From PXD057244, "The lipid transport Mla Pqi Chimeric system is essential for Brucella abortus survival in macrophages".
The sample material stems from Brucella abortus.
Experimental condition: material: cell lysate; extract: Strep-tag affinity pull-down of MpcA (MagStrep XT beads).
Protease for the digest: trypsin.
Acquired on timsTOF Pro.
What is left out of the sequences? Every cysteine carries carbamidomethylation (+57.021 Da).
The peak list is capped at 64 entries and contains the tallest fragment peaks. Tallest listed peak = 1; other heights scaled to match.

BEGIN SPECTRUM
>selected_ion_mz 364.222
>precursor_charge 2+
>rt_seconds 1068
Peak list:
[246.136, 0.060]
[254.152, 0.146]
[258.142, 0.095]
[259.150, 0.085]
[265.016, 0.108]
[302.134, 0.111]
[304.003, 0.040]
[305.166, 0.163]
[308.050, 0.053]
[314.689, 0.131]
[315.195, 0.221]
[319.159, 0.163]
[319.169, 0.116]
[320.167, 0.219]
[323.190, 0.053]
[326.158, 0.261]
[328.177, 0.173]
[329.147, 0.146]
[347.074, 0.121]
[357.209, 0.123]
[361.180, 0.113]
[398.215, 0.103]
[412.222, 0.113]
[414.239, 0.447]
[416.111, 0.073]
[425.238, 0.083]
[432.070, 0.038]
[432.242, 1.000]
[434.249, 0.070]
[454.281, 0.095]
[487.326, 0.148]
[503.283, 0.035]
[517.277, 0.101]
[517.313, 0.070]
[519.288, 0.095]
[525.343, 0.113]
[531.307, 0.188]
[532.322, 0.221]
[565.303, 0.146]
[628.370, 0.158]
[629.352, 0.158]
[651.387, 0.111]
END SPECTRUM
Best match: VPVLDGK
Estimated confidence: 98%
Modified residues: none
Molecular formula: C33H58N8O10
Bonds covered: 4 of 6
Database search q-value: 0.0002
Precursor neutral mass: 726.429 Da
Residues the ladder does not order: D5-K7
Marked peaks: 302.134 = y3-NH3, 314.689 = y6 2+, 319.159 = y3, 414.239 = y4-H2O, 425.238 = internal-PVLD, 432.242 = y4, 531.307 = y5, 628.370 = y6